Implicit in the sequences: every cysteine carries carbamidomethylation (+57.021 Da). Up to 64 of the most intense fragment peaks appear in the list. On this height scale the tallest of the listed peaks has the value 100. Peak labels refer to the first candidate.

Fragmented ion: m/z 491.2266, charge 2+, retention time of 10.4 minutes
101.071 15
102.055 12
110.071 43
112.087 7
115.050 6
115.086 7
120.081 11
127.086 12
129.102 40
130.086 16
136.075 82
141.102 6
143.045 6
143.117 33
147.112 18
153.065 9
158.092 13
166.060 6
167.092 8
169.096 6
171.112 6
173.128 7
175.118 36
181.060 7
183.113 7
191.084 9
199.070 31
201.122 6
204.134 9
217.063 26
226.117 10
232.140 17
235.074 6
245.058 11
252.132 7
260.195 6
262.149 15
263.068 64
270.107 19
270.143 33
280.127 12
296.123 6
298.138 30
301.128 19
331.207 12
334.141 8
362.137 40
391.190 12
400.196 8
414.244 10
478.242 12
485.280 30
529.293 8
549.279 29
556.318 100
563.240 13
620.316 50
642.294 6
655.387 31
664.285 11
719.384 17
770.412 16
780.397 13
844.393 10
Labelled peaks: 112.087 [immonium R-NH3]; 158.092 [y1-NH3]; 175.118 [y1]; 199.070 [b2-CH4SO]; 232.140 [y2]; 235.074 [a2]; 245.058 [b2-H2O]; 263.068 [b2]; 298.138 [b3-CH4SO]; 331.207 [y3]; 334.141 [a3]; 362.137 [b3]; 414.244 [y4-CH4SO]; 478.242 [y4]; 485.280 [y5-CH4SO]; 549.279 [y5]; 556.318 [y6-CH4SO]; 620.316 [y6]; 655.387 [y7-CH4SO]; 719.384 [y7]; 770.412 [y8-CH4SO]
Top hit: M[+15.9949]DVAAM[+15.9949]VGR
How sure: very high
Next best: -
Modified residues: oxidation on M1 and oxidation on M6; Monoisotopic mass: 980.4419 Da; Precursor error: -3.3 ppm; Share of listed intensity explained: 48%; Cleavages seen: 7 of 8; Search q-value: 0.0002; Order not shown by the fragments: M1-D2

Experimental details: The protease here was trypsin. The peptide ions were fragmented by HCD; the mass spectrometer was Q Exactive HF.